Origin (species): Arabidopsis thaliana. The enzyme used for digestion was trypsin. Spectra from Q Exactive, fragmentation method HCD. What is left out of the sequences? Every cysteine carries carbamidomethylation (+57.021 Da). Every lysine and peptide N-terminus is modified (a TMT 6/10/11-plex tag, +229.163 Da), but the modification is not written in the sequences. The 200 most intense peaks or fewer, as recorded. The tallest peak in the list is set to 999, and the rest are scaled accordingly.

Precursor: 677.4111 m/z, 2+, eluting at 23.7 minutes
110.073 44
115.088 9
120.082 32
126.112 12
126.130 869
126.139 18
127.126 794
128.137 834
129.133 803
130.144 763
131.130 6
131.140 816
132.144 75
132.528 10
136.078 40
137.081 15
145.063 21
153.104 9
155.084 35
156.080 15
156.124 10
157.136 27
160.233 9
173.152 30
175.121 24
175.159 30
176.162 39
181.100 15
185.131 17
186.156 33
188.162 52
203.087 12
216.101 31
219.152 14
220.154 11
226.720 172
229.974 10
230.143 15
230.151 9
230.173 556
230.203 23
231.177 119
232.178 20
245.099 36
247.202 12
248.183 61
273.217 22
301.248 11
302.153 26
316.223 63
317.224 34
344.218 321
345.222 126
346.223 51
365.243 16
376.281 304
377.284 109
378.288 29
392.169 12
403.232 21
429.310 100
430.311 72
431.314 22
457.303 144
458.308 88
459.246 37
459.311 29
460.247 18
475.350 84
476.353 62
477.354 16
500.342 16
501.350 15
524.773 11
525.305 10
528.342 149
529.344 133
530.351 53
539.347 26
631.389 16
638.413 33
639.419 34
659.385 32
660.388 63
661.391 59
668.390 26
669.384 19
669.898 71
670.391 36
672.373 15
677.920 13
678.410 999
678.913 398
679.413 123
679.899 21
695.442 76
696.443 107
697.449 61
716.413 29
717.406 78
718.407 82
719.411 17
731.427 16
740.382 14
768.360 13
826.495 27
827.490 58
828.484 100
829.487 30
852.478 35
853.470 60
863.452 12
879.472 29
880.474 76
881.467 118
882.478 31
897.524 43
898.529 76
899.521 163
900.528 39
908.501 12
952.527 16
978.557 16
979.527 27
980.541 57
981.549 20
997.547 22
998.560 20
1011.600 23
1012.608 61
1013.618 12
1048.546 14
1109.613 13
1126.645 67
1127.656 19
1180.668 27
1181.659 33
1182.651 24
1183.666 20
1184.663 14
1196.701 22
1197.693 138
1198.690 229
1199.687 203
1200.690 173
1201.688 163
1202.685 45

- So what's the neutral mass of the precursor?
  By the relation M = (m/z − 1.00728) × 2, M is 1352.808 Da.

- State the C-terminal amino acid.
  It is lysine (K).

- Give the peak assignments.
  126.130 → reporter ion
127.126 → reporter ion
128.137 → reporter ion
129.133 → reporter ion
130.144 → reporter ion
131.140 → reporter ion
132.144 → reporter ion+i
136.078 → Y immonium
230.173 → cleaved tag
231.177 → cleaved tag+i
232.178 → cleaved tag+2i
316.223 → a1
344.218 → b1
345.222 → b1+i
346.223 → b1+2i
376.281 → y1
377.284 → y1+i
378.288 → y1+2i
429.310 → a2
457.303 → b2
458.308 → b2+i
459.311 → b2+2i
475.350 → y2
500.342 → a3
528.342 → b3
631.389 → a4
638.413 → y3
659.385 → b4
695.442 → y4
716.413 → b5
826.495 → y5
879.472 → b6
897.524 → y6
978.557 → b7

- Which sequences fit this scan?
  NIAMGYVK
Match confidence: 0.99

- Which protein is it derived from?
  Aminomethyltransferase, mitochondrial (GDCST, O65396), residues 364 to 371; number of other genes with the same peptide: 1.

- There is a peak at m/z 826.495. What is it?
  Peak m/z 826.495 -> y5: the last 5 residues (MGYVK), charge 1+.